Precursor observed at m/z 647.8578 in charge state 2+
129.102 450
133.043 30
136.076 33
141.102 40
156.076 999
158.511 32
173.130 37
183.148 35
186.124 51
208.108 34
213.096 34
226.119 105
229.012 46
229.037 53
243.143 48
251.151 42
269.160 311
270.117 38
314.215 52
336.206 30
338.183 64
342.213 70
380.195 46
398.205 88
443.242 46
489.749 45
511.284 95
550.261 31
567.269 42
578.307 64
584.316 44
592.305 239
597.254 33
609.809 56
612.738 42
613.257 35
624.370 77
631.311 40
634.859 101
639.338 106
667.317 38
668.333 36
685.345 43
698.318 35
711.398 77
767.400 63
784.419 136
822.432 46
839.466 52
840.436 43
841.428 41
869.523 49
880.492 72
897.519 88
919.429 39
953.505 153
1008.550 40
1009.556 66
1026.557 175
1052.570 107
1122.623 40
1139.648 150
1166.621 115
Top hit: KNVNQSLLELH 99%
Mods: none | Molecular formula: C56H95N17O18 | Calculated monoisotopic mass: 1293.7041 Da | Precursor error: -2.4 ppm | Explained intensity: 62% | Cleavages seen: 10 of 10 | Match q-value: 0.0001 | Observed mass: 1293.701 Da
Fragment ions: 156.076 = y1 | 226.119 = b2-NH3 | 243.143 = b2 | 251.151 = y2-H2O | 269.160 = y2 | 314.215 = a3 | 342.213 = b3 | 380.195 = y3-H2O | 398.205 = y3 | 511.284 = y4 | 584.316 = b5 | 624.370 = y5 | 639.338 = p-NH3(2+) | 711.398 = y6 | 767.400 = b7-NH3 | 784.419 = b7 | 822.432 = y7-NH3 | 839.466 = y7 | 869.523 = a8 | 880.492 = b8-NH3 | 897.519 = b8 | 953.505 = y8 | 1008.550 = b9-H2O | 1026.557 = b9 | 1052.570 = y9 | 1122.623 = b10-NH3 | 1139.648 = b10 | 1166.621 = y10

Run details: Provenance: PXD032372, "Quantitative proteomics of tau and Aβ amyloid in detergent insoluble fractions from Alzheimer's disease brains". Material from Homo sapiens was analysed. Recorded for this sample: material: frontal cortex; clinical group: Alzheimer's disease. Proteolysis was carried out with Lys-N. Fragmentation was carried out by HCD, with Orbitrap Eclipse as the instrument.